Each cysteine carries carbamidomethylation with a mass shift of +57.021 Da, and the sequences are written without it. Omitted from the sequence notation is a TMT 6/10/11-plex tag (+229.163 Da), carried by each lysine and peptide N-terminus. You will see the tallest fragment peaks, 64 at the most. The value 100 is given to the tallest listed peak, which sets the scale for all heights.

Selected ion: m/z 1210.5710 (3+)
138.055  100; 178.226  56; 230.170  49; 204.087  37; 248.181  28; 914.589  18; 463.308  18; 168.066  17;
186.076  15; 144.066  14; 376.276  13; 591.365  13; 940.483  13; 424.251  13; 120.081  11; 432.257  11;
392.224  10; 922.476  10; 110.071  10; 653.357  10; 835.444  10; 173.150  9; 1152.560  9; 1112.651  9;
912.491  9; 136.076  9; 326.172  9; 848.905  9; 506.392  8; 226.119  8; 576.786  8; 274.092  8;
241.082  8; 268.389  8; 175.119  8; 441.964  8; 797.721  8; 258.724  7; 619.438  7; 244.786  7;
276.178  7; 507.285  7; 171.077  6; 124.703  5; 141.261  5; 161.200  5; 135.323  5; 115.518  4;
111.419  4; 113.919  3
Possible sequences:
1. GHTQTWPDTSS[Phospho]PEVMQTQVES[Phospho]PLLQSK: low
2. GHTQTWPDTS[Phospho]SPEVMQTQVES[Phospho]PLLQSK: very low
3. GHTQTWPDTSSPEVMQT[Phospho]QVES[Phospho]PLLQSK: very low
4. GHTQTWPDT[Phospho]SSPEVMQTQVES[Phospho]PLLQSK: very low
Too few site-determining ions to place the modification firmly.
Precursor neutral mass: 3628.691 Da
Ions assigned for the leading candidate:
immonium H 110.07
tag ion 230.17
int PEV 326.17
y1 376.28
b2 424.25
y2 463.31
b3-H2O 507.29
b8++ 576.79
y3 591.37
b4 653.36
a6 912.49
y6 914.59
b6-H2O 922.48
b6 940.48
y8-H3PO4 1112.65
b8 1152.56

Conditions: The sample comes from Mus musculus. Conditions of this sample: strain: mouse embryonic fibroblasts; material: cells; medium: 25 mM glucose medium; extract: Fe-NTA phosphopeptide enrichment; mixed genotypes: IRE1 knockout and IRE1 knockout with IRE1-HA re-expression. Proteins were cut into peptides with trypsin. The fragmentation method was HCD, and the measurements were made on Orbitrap Fusion Lumos.